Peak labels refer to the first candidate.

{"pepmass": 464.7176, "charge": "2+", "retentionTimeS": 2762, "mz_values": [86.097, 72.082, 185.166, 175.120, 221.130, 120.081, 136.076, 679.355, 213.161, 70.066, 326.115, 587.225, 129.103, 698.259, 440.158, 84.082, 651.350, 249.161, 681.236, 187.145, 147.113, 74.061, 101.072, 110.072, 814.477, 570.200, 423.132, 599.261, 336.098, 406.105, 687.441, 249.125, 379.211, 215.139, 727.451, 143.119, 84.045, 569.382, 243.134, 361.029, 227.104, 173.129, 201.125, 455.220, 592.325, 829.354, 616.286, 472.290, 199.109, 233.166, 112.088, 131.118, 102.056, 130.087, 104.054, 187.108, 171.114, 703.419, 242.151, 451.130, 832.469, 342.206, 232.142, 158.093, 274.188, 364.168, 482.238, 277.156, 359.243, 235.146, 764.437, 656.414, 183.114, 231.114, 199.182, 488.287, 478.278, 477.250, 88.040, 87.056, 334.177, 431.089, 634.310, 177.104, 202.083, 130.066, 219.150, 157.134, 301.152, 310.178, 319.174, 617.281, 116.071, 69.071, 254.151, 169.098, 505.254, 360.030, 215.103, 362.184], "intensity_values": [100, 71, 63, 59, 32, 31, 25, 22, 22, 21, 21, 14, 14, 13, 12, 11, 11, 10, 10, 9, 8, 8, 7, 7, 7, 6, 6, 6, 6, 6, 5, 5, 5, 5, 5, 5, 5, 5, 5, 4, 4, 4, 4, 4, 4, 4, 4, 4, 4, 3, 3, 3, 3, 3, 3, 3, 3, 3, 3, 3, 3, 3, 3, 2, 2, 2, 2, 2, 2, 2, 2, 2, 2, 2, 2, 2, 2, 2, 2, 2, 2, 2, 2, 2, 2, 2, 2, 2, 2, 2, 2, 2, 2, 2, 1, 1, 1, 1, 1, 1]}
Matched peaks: y1 175.120, y2 326.115, y3 440.158, y4 587.225, y6 829.354, b2 213.161, b3 342.206, y1-NH3 158.093, y3-NH3 423.132, y4-NH3 570.200, y5-H2O 698.259, a2 185.166, int LE-CO 215.139, int LE 243.134, Imm-V 72.082, Imm-E-H2O 84.045, Imm-L/I 86.097, Imm-N 87.056, Imm-E 102.056, Imm-R-NH3 112.088, Imm-F 120.081
Best candidate: VLEFNC(+47.98)R
Conf.: 0.90
Calculated mass: 927.4120 Da; Bond coverage: 6 of 6; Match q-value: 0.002; From protein: Trifunctional purine biosynthetic protein adenosine-3 (GART, P22102)

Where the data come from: Organism: Homo sapiens. Recorded for this sample: strain: HEK293T; material: cells; genotype: overexpression of Flag-tagged human RIPK1; treatment: anti-Flag pull-down of Flag-RIPK1; extract: anti-Flag immunoprecipitate, in-gel tryptic digest. The digest was prepared with trypsin. Instrument: Orbitrap Fusion; fragmentation: HCD.